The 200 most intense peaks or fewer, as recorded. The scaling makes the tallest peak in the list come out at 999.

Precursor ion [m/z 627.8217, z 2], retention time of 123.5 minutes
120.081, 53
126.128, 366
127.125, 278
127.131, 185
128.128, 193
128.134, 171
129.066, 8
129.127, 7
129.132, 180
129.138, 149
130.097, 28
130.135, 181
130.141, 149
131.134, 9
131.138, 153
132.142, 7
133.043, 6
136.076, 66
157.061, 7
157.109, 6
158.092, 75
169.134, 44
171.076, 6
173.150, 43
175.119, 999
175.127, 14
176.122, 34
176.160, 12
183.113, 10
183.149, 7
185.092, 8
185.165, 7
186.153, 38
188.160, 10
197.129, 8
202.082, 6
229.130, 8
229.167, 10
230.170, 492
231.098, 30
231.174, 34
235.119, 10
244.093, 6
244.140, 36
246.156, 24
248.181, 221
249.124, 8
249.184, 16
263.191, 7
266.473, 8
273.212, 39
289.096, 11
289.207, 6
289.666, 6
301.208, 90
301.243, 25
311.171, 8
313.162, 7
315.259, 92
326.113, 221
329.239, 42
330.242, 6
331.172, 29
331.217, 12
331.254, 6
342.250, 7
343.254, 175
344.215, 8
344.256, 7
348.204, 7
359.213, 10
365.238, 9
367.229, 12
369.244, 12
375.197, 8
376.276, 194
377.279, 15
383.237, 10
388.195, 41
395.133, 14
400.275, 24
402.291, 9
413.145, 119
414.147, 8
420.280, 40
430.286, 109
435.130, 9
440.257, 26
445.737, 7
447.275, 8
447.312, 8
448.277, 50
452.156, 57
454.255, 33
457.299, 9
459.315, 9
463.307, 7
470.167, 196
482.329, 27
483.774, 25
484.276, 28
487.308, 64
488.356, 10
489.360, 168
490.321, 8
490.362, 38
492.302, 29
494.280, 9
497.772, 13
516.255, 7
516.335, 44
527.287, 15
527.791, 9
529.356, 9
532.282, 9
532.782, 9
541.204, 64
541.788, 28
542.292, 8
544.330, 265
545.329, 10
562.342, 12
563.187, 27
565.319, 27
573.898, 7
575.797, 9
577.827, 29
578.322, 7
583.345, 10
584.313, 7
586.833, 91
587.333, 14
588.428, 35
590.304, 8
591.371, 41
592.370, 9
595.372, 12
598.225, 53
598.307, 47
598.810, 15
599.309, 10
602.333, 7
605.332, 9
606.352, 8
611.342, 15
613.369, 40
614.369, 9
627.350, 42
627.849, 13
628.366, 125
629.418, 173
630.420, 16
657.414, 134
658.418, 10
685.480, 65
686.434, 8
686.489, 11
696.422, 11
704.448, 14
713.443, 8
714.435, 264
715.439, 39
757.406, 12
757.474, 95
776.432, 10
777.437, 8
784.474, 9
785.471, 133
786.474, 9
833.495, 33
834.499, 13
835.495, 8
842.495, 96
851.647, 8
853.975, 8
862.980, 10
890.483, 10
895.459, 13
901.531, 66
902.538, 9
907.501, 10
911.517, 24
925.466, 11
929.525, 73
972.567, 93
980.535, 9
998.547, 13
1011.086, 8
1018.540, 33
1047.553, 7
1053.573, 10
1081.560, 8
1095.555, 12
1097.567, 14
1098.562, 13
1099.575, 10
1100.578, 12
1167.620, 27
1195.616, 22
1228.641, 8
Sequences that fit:
* [TMT6plex]-LSGGLGAGSC[Trioxidation]R [0.90]
Mods: a TMT 6/10/11-plex tag on the N-terminus and trioxidation on C10 | Molecular formula: C46[13C]4H88N15[15N]O19S | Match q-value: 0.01 | From protein: Keratin, type I cytoskeletal 17 (KRT17, Q04695) | Organism: Homo sapiens | Neutral mass: 1253.629 Da
Peak identities:
reporter ion: 126.128
reporter ion: 127.125
reporter ion: 127.131
reporter ion: 128.128
reporter ion: 128.134
internal GA: 129.066
reporter ion: 129.127
reporter ion: 129.132
reporter ion: 129.138
reporter ion: 130.135
reporter ion: 130.141
reporter ion: 131.134
reporter ion: 131.138
reporter ion 13C: 132.142
y1-H2O: 157.109
y1-NH3: 158.092
y1: 175.119
y1 13C: 176.122
internal SGG: 202.082
intact tag: 230.170
intact tag 13C: 231.174
a1: 315.259
y2: 326.113
b1: 343.254
b1 13C: 344.256
y3-H2O: 395.133
a2: 402.291
y3: 413.145
y3 13C: 414.147
b2: 430.286
y4-H2O: 452.156
a3: 459.315
y4: 470.167
b3: 487.308
a4: 516.335
y5: 541.204
b4: 544.330
b4 13C: 545.329
y6: 598.225
a5: 629.418
a5 13C: 630.420
b5: 657.414
b5 13C: 658.418
b6-H2O: 696.422
b6: 714.435
b6 13C: 715.439
a7: 757.474
b7: 785.471
b7 13C: 786.474
b8: 842.495
a9: 901.531
a9 13C: 902.538
b9-H2O: 911.517
b9: 929.525

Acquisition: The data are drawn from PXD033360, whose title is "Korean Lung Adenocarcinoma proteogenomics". In terms of species, the sample is from Homo sapiens. The sample: material: lung tissue; clinical group: never-smoker lung adenocarcinoma without EGFR or ALK alteration; extract: tryptic peptides, high-pH reversed-phase fraction, global proteome; fraction: 21. Cleavage enzyme: trypsin. Instrument used: Q Exactive. Fragmentation used: HCD.